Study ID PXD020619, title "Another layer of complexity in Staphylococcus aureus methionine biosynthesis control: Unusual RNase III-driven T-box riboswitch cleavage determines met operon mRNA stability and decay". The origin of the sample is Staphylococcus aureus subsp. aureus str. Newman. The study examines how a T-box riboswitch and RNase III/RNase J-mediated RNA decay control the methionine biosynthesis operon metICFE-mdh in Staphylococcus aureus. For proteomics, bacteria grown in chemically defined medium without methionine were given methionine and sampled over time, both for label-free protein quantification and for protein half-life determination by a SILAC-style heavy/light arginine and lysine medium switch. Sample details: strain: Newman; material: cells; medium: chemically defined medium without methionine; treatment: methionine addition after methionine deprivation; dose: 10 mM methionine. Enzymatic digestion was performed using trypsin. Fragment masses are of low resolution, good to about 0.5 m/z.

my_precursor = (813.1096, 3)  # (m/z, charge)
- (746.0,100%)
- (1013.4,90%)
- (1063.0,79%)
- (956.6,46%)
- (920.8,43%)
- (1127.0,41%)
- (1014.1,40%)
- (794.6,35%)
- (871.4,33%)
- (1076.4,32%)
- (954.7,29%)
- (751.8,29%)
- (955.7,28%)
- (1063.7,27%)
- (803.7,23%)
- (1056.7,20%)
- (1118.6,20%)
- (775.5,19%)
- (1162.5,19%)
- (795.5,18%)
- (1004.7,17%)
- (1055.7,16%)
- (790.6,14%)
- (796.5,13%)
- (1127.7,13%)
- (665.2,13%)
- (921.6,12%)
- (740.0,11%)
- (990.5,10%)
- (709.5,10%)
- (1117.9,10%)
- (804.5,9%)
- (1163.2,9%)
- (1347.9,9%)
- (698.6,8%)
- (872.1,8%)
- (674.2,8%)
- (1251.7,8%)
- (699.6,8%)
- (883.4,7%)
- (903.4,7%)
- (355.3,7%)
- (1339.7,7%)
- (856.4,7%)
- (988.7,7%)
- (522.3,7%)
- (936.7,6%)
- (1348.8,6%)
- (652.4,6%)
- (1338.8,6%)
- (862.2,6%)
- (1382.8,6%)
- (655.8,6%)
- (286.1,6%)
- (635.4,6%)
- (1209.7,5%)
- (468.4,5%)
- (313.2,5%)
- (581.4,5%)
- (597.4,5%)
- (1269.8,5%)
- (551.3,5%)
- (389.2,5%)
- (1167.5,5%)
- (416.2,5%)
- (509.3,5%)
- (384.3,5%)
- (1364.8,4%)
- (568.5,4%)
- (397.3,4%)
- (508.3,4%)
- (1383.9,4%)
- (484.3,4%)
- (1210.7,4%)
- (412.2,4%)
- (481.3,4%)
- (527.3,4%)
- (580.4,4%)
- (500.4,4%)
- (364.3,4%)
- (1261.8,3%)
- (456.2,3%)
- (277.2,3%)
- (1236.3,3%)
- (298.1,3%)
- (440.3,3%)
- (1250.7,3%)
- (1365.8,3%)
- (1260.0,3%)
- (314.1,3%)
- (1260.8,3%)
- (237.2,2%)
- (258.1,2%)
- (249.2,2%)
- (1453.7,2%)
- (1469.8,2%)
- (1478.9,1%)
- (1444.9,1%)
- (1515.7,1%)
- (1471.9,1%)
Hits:
* IAQVNAVDLDEVLNR[+10.0083]K[+8.0142]EDLEK[+8.0142]: confident
Modifications: a heavy SILAC label on R15, a heavy SILAC label on K16 and a heavy SILAC label on K21; Intensity explained: 46%; Protein match: Probable manganese-dependent inorganic pyrophosphatase (ppaC, P65752); Precursor neutral mass: 2436.307 Da; Residues the ladder does not order: D8-E11, V12-R15, K16-D18, L19-K21
Assignments:
313.2	b3
389.2	y6++
397.3	y3
412.2	b4
508.3	b5-H2O
509.3	b5-NH3
580.4	b6-NH3
597.4	b6
635.4	y10++
709.5	y18+++
751.8	y19+++
775.5	y20+++
794.6	b8-NH3
795.5	b8-NH3 13C
871.4	y14++
920.8	y15++
954.7	b17-H2O++
956.6	y16++
1004.7	y17-H2O++
1013.4	y17++
1063.0	y18++
1118.6	y19-NH3++ or y19-H2O++
1127.0	y19++
1162.5	y20++
1269.8	y10